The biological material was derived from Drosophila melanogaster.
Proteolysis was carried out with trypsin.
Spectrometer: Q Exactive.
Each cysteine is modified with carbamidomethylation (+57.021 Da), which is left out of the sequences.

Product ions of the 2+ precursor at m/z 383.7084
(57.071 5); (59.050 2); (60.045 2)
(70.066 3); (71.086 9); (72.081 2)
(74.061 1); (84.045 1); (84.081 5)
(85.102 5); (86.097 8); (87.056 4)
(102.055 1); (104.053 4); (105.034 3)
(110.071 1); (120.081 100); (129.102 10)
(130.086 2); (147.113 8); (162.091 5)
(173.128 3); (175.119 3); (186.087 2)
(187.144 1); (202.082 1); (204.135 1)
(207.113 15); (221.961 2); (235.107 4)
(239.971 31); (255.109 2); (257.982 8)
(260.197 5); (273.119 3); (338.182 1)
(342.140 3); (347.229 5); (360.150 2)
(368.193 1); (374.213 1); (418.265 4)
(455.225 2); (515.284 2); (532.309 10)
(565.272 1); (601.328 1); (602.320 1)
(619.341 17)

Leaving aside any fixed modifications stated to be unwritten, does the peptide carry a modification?
No modifications to list.

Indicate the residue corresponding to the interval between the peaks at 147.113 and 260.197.
Peak-to-peak difference 113.084; matches leucine or isoleucine (L/I), residue mass 113.084.

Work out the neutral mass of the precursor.
765.402 Da [(m/z − 1.00728) × 2].

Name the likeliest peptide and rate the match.
FSNASLK
P(correct): 99%

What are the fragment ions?
- immonium S, 60.045
- immonium K-NH3, 84.081
- immonium L/I, 86.097
- immonium N, 87.056
- immonium F, 120.081
- y1-H2O, 129.102
- y1-NH3, 130.086
- y1, 147.113
- NA internal, 186.087
- SN internal, 202.082
- a2, 207.113
- b2, 235.107
- SNA-H2O internal, 255.109
- y2, 260.197
- SNA internal, 273.119
- y3, 347.229
- SNAS internal, 360.150
- y4, 418.265
- y5-NH3, 515.284
- y5, 532.309
- y6-H2O, 601.328
- y6-NH3, 602.320
- y6, 619.341

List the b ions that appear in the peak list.
b2.

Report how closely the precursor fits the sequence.
Calc. m/z 383.7083, error +0.2 ppm.